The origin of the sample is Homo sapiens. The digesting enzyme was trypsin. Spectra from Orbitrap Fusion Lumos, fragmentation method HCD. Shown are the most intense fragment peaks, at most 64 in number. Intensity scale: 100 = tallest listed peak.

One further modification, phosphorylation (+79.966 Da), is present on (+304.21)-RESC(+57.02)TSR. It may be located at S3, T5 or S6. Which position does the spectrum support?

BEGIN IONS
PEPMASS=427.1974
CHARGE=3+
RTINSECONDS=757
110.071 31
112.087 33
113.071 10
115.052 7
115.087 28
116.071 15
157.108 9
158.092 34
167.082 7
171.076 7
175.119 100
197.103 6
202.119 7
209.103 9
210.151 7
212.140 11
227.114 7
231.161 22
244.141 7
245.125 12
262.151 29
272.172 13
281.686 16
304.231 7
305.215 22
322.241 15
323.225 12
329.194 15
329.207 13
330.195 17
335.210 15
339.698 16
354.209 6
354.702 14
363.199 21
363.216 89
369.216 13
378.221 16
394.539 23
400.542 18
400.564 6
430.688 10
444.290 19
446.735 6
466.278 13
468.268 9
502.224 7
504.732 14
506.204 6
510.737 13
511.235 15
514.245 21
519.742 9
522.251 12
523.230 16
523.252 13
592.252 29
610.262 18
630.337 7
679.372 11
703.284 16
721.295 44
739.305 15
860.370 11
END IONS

Modification site S3, peptide (+304.21)-RES(+79.97)C(+57.02)TSR. Supporting ion data: y(3) at 363.199 and y(4) at 523.230. Fit: S3, not T5. The observation of y(2) at 262.151, y(3) at 363.199 and y(4) at 523.230 is consistent with S3 and inconsistent with S6.

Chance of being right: 0.99
What each peak is: 112.087 is imm(R-NH3), 157.108 is y(1)-H2O, 158.092 is y(1)-NH3, 175.119 is y(1), 231.161 is b(1)^2+, 244.141 is y(2)-H2O, 245.125 is y(2)-NH3, 262.151 is y(2), 305.215 is whole tag, 330.195 is b(3)-H3PO4^2+, 363.199 is y(3), 394.539 is precursor-H3PO4^3+, 506.204 is y(4)-NH3, 523.230 is y(4), 592.252 is y(5)-H3PO4, 721.295 is y(6)-H3PO4